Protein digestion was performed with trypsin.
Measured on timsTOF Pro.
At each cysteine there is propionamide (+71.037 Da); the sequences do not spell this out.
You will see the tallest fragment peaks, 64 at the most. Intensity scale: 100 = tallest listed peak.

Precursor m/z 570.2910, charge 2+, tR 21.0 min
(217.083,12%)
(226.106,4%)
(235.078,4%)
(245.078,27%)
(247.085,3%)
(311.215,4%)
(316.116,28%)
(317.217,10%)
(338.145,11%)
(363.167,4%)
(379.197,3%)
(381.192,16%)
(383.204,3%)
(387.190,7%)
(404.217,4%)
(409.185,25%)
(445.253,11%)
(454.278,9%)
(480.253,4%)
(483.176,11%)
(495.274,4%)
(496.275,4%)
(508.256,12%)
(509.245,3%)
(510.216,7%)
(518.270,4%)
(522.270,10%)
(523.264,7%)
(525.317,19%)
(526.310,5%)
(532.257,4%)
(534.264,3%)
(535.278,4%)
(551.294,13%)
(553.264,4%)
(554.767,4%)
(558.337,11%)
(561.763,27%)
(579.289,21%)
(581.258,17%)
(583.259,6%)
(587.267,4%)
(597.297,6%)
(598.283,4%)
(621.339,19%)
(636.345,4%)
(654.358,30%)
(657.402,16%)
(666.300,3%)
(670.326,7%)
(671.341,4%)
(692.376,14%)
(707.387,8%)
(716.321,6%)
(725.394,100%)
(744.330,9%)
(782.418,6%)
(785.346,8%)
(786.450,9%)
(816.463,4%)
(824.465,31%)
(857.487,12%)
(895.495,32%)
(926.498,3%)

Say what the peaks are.
y3 (317.22), y4 (454.28), y5 (525.32), y6 (654.36), y7 (725.39), y8 (824.47), y9 (895.50), b2 (245.08), b3 (316.12), y6-18 (636.35), y7-18 (707.39), y8-17^2 (404.22), a2 (217.08), int(EAH) (338.15), int(AEAH) (409.19)

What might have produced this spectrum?
1) DEAVAEAHLGK (confidence 99%)

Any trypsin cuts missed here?
None present.